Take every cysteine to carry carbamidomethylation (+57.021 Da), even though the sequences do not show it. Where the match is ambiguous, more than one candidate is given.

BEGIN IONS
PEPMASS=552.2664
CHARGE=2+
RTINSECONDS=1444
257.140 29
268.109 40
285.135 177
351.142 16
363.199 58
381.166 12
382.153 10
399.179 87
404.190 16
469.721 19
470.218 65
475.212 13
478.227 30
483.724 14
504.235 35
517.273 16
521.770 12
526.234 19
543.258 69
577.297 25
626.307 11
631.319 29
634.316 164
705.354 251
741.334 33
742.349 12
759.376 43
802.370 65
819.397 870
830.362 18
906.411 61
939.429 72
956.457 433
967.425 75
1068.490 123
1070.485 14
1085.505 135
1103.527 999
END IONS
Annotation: 257.140 a2, 285.135 b2, 363.199 y3, 381.166 b3-H2O, 382.153 b3-NH3, 399.179 b3, 470.218 b4, 478.227 y4, 543.258 precursor-H2O++, 577.297 y5, 626.307 b6, 634.316 y6, 705.354 y7, 741.334 b7, 802.370 y8-NH3, 819.397 y8, 939.429 y9-NH3, 956.457 y9, 1103.527 precursor
Peptide matches:
  FHNAGVDTSR: confident
Chemical formula: C46H70N16O16
Calculated monoisotopic mass: 1102.5156 Da
Bonds covered: 7 of 9
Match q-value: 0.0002
Neutral mass: 1102.518 Da

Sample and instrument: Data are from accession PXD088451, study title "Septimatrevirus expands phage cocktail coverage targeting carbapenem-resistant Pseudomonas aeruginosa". Protease: trypsin. Data acquired on timsTOF HT.